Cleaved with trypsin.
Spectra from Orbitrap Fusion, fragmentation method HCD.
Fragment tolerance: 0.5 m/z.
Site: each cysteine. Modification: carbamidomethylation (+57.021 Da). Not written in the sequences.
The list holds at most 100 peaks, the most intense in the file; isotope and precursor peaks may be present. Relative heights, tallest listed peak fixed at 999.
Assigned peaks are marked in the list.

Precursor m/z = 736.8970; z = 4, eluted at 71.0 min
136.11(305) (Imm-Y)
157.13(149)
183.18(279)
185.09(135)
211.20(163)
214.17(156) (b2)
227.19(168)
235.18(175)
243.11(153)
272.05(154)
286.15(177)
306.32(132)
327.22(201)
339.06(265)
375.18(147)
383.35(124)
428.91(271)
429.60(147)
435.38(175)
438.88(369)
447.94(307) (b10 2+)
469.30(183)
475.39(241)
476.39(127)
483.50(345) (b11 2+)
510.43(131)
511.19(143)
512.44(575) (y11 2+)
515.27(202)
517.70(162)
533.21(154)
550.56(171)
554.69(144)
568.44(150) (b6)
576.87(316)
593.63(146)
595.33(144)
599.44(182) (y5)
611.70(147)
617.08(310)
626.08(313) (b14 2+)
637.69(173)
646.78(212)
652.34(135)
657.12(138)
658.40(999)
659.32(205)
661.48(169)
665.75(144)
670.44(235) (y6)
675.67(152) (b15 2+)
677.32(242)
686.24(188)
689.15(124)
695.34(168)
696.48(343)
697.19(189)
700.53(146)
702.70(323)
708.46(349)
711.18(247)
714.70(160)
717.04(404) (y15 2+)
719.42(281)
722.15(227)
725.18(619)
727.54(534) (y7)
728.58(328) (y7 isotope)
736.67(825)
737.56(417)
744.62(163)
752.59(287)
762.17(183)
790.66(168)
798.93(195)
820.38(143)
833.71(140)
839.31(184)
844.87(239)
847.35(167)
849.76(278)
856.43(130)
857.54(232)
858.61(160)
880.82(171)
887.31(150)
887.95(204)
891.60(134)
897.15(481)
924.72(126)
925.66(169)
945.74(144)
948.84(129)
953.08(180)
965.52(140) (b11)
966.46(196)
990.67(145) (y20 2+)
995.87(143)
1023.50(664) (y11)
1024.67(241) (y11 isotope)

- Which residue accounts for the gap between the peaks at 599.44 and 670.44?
  Observed 71.00, residue mass 71.04, matched to alanine (A).

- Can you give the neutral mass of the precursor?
  (m/z − 1.00728) × 4 = 2943.559 Da.

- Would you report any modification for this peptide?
  No.

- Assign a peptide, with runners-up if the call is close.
  GRPSVAPASAAVEGVYAPLQPGAAGAPVLDR (prob. 99%)

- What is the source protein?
  Trypsin-like peptidase domain-containing protein (KEC54_08130, A0AAX3WMR2), residues 379 to 409.

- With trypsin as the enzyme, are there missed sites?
  Count: 0.

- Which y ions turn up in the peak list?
  y5, y6, y7, y11, y15 and y20.

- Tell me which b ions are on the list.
  b2, b6, b10, b11, b14 and b15.